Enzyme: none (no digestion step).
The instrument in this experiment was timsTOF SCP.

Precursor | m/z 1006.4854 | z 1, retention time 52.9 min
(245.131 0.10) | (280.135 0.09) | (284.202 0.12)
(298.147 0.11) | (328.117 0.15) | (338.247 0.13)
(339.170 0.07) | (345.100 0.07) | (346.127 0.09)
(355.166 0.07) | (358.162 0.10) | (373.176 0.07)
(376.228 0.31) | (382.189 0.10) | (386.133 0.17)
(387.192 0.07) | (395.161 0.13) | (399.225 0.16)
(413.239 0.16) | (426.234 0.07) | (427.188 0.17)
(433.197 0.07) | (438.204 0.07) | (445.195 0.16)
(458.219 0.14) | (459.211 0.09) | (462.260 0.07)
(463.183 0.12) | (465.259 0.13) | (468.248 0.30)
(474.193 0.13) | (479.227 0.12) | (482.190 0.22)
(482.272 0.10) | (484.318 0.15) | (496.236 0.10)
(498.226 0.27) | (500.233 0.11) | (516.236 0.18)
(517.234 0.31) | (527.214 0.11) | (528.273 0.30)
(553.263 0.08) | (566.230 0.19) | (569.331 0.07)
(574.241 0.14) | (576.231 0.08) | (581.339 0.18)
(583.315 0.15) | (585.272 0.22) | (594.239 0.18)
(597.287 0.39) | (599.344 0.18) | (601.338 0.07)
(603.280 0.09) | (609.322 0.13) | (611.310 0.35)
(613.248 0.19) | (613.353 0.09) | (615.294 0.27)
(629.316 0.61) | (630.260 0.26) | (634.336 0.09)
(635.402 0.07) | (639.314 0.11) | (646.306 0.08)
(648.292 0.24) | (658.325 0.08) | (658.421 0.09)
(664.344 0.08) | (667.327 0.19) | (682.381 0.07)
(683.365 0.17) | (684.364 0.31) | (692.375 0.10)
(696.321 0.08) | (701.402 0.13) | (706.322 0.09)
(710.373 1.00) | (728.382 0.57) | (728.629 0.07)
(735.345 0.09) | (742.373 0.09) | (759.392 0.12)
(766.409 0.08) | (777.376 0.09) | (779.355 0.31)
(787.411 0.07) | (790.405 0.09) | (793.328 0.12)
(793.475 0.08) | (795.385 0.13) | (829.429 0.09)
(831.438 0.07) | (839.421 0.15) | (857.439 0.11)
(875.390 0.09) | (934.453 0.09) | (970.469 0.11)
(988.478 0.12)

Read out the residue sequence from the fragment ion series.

The precursor ion (m/z 1006.4854, charge 1+) has a neutral mass of 1005.478 Da.

b ladder as read from the N-terminus, with a proton (1.007) as the base:
b? 284.202: +283.195 = an unread stretch
b? 413.239: +129.037 = E
b? 528.273: +115.034 = D
b? 629.316: +101.043 = T
b? 728.382: +99.066 = V
b? 857.439: +129.057 = E
Step from the final b ion to the whole peptide (MH+ - H2O): 131.04 = M

Reading, N- to C-terminus: (283.195 Da)EDTVEM (unresolved stretches are given as masses).

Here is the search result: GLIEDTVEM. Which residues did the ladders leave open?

283.195: GLI, 283.190 by calculation
Whole peptide: calculated 1005.469 Da, measured 1005.478.

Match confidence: very high, 99%
Interpreted peaks: 479.227 is y4 | 594.239 is y5 | 284.202 is b3 | 413.239 is b4 | 528.273 is b5 | 629.316 is b6 | 728.382 is b7 | 857.439 is b8 | 576.231 is y5-H2O | 611.310 is b6-H2O | 710.373 is b7-H2O | 839.421 is b8-H2O | 829.429 is a8 | 988.478 is precursor-H2O | 328.117 is internal EDT-H2O | 346.127 is internal EDT | 358.162 is internal IED | 445.195 is internal EDTV | 459.211 is internal IEDT